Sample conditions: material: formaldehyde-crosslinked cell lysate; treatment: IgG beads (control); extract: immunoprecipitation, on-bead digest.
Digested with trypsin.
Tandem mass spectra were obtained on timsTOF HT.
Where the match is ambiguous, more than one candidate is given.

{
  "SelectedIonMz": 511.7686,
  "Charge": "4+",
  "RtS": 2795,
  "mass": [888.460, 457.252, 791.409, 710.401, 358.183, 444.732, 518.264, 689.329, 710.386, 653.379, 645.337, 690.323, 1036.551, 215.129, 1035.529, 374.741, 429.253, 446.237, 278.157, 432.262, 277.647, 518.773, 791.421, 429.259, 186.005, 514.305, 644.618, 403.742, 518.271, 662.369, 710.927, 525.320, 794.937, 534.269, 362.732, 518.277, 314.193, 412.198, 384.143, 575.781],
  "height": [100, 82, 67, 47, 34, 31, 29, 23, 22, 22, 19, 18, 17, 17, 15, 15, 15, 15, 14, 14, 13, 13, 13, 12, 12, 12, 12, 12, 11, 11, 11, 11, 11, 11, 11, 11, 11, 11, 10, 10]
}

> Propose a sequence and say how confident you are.
SNRVPVGLADFPEMVERK
How sure: high, 99%

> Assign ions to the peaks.
b3+ (358.183); a4+ (429.259); y3+ (432.262); y7++ (444.732); b4+ (457.252); y4-NH3+ (514.305); y8++ (518.271); y8++ 13C (518.773); y9++ (575.781); y5-NH3+ (645.337); b6+ (653.379); y5+ (662.369); b7+ (710.401); y6+ (791.409); y7+ (888.460); y8+ (1035.529)